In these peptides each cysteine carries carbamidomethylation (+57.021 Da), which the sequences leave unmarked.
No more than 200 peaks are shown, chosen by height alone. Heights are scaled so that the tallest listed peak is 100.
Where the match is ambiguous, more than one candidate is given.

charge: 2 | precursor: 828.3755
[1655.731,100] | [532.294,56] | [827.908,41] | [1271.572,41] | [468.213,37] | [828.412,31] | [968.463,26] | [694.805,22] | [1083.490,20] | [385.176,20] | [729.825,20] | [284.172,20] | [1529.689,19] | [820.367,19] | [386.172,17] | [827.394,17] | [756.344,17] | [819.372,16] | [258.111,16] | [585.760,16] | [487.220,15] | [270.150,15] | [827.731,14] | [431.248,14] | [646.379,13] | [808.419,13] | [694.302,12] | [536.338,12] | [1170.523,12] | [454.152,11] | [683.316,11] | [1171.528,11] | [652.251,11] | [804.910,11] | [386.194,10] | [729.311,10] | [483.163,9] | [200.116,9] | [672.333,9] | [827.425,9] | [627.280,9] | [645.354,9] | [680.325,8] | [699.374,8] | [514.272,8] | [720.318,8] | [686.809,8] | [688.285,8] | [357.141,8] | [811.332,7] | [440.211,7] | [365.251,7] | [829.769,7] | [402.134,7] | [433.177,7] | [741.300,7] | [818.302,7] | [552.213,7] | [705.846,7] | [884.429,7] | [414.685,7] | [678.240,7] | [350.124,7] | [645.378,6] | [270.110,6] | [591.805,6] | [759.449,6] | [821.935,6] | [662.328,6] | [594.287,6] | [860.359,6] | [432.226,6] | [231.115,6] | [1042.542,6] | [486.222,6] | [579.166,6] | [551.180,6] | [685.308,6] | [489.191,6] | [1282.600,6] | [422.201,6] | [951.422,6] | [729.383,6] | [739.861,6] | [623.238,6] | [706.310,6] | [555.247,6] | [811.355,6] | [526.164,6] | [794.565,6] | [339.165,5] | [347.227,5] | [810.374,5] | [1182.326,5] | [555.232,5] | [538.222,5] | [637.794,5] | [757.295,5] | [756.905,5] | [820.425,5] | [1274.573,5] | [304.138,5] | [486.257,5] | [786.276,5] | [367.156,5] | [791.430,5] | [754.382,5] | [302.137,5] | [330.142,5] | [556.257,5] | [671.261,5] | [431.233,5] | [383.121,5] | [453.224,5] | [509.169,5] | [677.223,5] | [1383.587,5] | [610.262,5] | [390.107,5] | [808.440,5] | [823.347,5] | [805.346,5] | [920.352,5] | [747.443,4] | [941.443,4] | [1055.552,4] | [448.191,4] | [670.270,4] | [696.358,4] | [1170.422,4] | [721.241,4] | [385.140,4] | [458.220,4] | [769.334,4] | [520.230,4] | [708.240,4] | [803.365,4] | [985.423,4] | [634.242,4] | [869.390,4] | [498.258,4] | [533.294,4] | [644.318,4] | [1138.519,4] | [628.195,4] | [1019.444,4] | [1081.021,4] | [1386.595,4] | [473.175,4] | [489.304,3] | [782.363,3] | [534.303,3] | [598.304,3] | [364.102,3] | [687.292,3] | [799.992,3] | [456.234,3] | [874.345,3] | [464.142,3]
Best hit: (fo)-VAADTSDCYLTFHK, 90%
Modifications: formylation on the N-terminus
Molecular formula: C72H106N18O25S
Calculated monoisotopic mass: 1654.7297 Da
Backbone bonds with an ion: 11 of 13
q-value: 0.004
Ions assigned:
- 258.11: int. AAD
- 270.15: b3
- 284.17: y2
- 367.16: b4-H2O
- 385.18: b4
- 431.25: y3
- 464.14: int. TSDC
- 468.21: b5-H2O
- 486.22: b5
- 514.27: y4-H2O
- 526.16: int. SDCY
- 532.29: y4
- 533.29: y4 13C
- 552.21: int. DCYL
- 555.25: b6-H2O
- 585.76: y9^2
- 627.28: y10-H2O^2
- 645.38: y5
- 670.27: b7-H2O
- 688.29: b7
- 720.32: y12-H2O^2
- 729.31: y12^2
- 756.34: y13-NH3^2
- 808.44: y6
- 819.37: prec-H2O^2
- 951.42: y7-NH3
- 968.46: y7
- 1083.49: y8
- 1170.52: y9
- 1171.53: y9 13C
- 1271.57: y10
- 1386.60: y11
- 1655.73: prec

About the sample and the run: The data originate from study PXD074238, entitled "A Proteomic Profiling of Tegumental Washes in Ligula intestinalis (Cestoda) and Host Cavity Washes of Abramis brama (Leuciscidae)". Conditions of this sample: extract: PBS wash with protease inhibitors. Cleavage enzyme: trypsin. Acquired on timsTOF Pro.